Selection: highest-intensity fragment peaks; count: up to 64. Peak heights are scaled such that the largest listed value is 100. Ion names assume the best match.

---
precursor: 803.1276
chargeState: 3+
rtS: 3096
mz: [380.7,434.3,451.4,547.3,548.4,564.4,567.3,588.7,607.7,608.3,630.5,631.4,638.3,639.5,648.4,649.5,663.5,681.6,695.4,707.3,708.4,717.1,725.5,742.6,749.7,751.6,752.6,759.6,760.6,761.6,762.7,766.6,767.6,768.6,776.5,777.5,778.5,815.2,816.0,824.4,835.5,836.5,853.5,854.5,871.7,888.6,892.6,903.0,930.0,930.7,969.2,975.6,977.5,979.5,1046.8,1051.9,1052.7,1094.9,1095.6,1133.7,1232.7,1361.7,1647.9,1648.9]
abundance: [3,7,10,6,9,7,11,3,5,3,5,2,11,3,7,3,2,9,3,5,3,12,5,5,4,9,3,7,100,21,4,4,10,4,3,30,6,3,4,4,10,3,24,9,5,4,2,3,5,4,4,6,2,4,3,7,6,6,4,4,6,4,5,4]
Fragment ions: 451.4 is y(1) +K(itraq8), 564.4 is y(2) +L, 663.5 is y(3) +V, 380.7 is y(4)^2 +P, 888.6 is y(5) +Q, 975.6 is y(6) +S, 1046.8 is y(7) +A, 638.3 is y(9)^2 +VE, 547.3 is b(2) +(itraq8)-EI, 648.4 is b(3) +T, 892.6 is b(5) +FP, 1133.7 is b(8) +PGS, 567.3 is b(8)^2, 1232.7 is b(9) +V, 717.1 is b(11)^2 +EA, 1647.9 is b(13) +SQ, 824.4 is b(13)^2, 742.6 is y(4)-18, 630.5 is b(3)-18, 777.5 is b(4)-18, 751.6 is b(12)-18^2, 681.6 is y(10)^2 or b(10)^2, 760.6 is y(4) or b(12)^2, 631.4 is b(3)-18 isotope, 649.5 is b(3) isotope, 778.5 is b(4)-18 isotope, 1648.9 is b(13) isotope
Peptide candidates:
#1 (itraq8)-EITFPPGSVEASQPVLK(itraq8)	0.99
Molecular formula: C96[13C]14H179N25[15N]2O32; Precursor error: -0.4 ppm; Backbone bonds with an ion: 12 of 16; Stretches of unproven order: E1-I2, F4-P5, P6-S8

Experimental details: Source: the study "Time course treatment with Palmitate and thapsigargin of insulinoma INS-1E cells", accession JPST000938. Derived from Rattus rattus. Proteins digested, iTRAQ 8-plex labelled, pooled, fractionated by liquid chromatography (fractions each run separately), analysed by LC-MS/MS on LTQ Orbitrap Velos. The protease here was trypsin. Data were collected with CID fragmentation on LTQ Orbitrap Velos. Fragments were measured at unit resolution, so match them within 0.5 m/z.